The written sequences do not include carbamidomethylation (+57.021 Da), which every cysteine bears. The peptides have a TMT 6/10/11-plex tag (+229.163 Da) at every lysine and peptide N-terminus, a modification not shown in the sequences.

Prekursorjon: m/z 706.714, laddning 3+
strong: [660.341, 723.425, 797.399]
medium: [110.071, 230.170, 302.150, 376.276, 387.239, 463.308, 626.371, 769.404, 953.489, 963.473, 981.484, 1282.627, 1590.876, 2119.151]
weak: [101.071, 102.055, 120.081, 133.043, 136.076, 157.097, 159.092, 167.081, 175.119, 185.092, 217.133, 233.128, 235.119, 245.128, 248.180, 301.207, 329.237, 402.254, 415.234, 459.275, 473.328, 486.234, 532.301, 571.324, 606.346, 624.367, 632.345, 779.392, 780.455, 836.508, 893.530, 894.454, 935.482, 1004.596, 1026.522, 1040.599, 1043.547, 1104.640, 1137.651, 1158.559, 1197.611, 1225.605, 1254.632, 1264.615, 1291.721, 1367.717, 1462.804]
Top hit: ATEEHPSPFGIPYSK [0.99]
Modified residues: only the fixed ones
Matched intensity: 83%
Cleavages seen: 13 of 14
Protein: Protein FAM83G (FAM83G, A6ND36)
Species: Homo sapiens
Assigned peaks: 376.28 is y1 | 463.31 is y2 | 626.37 is y3 | 723.43 is y4 | 836.51 is y5 | 893.53 is y6 | 1040.60 is y7 | 1137.65 is y8 | 301.21 is b1 | 402.25 is b2 | 660.34 is b4 | 797.40 is b5 | 894.45 is b6 | 981.48 is b7 | 1225.61 is b9 | 1282.63 is b10 | 779.39 is b5-H2O | 963.47 is b7-H2O | 1264.62 is b10-H2O | 632.35 is a4 | 769.40 is a5 | 953.49 is a7 | 1197.61 is a9 | 1254.63 is a10 | 157.10 is internal PS-CO | 167.08 is internal PS-H2O | 185.09 is internal PS | 217.13 is internal PF-CO | 235.12 is internal HP | 245.13 is internal PF | 302.15 is internal PFG | 415.23 is internal PFGI | 486.23 is internal PSPFG | 102.06 is Imm-E | 110.07 is Imm-H | 120.08 is Imm-F | 136.08 is Imm-Y | 230.17 is tag ion

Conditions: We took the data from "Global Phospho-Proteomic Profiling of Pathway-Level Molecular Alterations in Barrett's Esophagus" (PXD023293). The sample under study is from Homo sapiens. Sample conditions: material: esophageal biopsy; multiplexed: Barrett's esophagus, paired adjacent normal and non-Barrett's control biopsies. Digestion protease: trypsin. Run on Q Exactive HF-X. Where isotope peaks gave a fragment's charge, it was converted to its singly charged m/z.